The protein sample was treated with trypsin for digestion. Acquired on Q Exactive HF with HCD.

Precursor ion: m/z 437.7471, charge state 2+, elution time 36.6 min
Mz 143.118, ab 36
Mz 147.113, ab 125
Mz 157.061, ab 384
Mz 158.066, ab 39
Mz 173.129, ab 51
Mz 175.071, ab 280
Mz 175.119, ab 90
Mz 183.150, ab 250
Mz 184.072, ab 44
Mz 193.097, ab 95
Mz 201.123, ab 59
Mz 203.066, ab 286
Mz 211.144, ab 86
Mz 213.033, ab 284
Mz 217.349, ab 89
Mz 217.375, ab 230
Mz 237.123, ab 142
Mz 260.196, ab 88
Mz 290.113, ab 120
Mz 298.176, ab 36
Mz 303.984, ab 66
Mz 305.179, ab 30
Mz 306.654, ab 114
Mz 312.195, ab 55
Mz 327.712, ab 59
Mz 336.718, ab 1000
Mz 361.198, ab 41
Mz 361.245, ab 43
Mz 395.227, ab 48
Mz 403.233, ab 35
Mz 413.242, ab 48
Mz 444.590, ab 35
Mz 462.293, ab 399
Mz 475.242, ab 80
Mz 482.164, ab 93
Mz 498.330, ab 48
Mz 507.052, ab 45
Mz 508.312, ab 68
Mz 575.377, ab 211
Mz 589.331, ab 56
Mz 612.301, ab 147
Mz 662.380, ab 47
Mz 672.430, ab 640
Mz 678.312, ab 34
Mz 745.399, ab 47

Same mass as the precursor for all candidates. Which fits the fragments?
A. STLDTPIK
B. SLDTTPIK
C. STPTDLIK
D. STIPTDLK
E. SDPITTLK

Candidate E, SDPITTLK.

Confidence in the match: confident
Marked peaks: {"y(1)": 147.113, "a(2)": 175.071, "internal-PI-CO": 183.150, "b(2)": 203.066, "internal-PI": 211.144, "y(2)": 260.196, "internal-PIT": 312.195, "y(6)-H2O^2+": 327.712, "y(6)^2+": 336.718, "y(3)": 361.245, "internal-PITT": 413.242, "y(4)": 462.293, "y(5)": 575.377, "y(6)": 672.430}